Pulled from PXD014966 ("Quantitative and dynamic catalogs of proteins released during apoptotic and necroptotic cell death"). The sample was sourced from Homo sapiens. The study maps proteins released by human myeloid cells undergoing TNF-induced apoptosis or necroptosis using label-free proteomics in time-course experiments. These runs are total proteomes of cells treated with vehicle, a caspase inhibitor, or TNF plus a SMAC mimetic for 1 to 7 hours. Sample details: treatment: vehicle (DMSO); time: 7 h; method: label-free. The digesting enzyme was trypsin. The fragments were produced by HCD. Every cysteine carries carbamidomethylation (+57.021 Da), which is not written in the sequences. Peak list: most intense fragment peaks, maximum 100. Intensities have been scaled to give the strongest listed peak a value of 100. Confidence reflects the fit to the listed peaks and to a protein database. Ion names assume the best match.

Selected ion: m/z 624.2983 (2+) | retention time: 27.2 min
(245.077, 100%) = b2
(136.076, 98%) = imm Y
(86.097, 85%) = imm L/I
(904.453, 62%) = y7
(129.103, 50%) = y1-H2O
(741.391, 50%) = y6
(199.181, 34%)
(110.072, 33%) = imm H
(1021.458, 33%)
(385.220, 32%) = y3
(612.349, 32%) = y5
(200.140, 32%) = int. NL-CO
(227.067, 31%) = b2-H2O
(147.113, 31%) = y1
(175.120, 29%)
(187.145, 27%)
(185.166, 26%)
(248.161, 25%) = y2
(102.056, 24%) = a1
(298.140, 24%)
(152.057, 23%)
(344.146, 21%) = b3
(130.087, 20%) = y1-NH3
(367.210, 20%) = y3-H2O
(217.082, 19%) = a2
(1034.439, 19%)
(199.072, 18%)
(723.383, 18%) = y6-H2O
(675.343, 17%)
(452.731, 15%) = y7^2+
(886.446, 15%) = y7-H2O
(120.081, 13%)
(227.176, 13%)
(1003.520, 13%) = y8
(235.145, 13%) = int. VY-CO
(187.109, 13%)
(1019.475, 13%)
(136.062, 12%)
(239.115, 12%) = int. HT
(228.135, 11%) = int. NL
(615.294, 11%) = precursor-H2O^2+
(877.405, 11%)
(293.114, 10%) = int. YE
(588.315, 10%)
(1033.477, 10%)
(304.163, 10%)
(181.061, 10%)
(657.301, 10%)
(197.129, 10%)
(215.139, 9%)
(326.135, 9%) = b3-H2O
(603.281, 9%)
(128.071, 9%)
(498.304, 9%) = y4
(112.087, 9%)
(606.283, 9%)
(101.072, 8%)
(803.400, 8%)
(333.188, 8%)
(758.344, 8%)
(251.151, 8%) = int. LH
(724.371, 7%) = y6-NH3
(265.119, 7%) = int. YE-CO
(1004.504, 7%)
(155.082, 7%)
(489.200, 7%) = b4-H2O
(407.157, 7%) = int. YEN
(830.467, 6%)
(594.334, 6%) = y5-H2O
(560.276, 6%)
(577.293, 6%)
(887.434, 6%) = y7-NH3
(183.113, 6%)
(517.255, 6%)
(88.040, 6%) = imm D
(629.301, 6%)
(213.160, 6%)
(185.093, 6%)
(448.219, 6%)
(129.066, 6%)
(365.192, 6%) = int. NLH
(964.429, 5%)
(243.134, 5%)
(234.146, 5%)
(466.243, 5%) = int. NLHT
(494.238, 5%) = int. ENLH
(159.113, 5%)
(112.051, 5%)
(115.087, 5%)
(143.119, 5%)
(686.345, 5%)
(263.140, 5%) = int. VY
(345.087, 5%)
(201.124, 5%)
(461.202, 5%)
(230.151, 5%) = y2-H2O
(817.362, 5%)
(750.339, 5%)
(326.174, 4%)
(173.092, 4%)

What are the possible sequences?
EDVYENLHTK [0.99]

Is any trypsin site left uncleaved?
No.

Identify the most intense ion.
The m/z 245.077 peak is b2, meaning the first 2 residues (ED), charge 1+.